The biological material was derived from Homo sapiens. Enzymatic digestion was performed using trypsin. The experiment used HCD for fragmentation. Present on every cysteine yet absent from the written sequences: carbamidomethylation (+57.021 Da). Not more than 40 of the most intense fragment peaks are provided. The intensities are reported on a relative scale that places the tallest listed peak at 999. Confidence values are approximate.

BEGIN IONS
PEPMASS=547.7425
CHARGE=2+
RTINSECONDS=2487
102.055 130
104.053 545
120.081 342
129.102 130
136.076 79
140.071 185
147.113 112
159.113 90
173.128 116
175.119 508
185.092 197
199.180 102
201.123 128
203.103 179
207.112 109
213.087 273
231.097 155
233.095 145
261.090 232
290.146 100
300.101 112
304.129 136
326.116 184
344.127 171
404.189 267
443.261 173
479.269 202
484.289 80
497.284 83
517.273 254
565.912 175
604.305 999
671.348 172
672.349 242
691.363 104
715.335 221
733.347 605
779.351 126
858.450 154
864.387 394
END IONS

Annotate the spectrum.
y1: 175.12
y2: 290.15
y3: 404.19
y4: 517.27
y5: 604.31
y6: 733.35
y7: 864.39
b2: 231.10
y6-H2O: 715.34
b2-H2O: 213.09
b3-H2O: 344.13
a1: 102.06
a2: 203.10
int. SL-CO: 173.13
int. SL: 201.12
int. TM: 233.10
int. MQ[Deamidated]: 261.09
Imm-M: 104.05

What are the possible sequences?
ETMQ[Deamidated]SLNDR [99%]